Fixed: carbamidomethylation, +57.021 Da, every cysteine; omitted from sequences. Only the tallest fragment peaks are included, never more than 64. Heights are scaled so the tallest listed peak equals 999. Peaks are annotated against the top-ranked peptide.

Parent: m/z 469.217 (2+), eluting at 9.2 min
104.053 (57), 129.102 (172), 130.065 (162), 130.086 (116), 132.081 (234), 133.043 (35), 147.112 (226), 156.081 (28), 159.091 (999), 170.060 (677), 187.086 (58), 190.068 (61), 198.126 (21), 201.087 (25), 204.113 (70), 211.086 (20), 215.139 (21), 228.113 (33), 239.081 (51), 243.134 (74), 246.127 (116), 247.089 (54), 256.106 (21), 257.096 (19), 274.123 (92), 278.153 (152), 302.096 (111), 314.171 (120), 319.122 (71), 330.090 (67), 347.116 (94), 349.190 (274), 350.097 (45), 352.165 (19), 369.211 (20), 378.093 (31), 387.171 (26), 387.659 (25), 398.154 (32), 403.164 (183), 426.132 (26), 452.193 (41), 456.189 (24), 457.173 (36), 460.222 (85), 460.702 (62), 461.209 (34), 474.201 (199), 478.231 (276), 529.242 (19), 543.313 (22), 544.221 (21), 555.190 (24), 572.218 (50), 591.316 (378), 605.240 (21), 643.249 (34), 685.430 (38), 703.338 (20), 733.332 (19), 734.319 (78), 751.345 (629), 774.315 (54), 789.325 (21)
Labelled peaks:
ion	m/z
y1	147.112
y2	278.153
y3	349.190
y4	478.231
y5	591.316
y6	751.345
b2	347.116
y1-H2O	129.102
y1-NH3	130.086
y4-H2O	460.222
y4-NH3	461.209
y6-H2O	733.332
y6-NH3	734.319
a2	319.122
precursor-NH3^2	460.702
EA internal	201.087
IE-CO internal	215.139
IE internal	243.134
CI-CO internal	246.127
CI internal	274.123
IEA internal	314.171
CIE internal	403.164
CIEA internal	474.201
Imm-M	104.053
Imm-C(cam)	133.043
Imm-W	159.091
Ranking: {"WCIEAMK": "99%"}
PTMs: only the fixed ones; Elemental formula: C41H64N10O11S2; Share of listed intensity explained: 66%; Cleavages seen: 6 of 6

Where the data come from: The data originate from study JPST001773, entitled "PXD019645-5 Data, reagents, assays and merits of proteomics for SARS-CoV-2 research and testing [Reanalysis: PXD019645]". Proteolytic enzyme: trypsin. For these measurements the instrument was Orbitrap Fusion Lumos.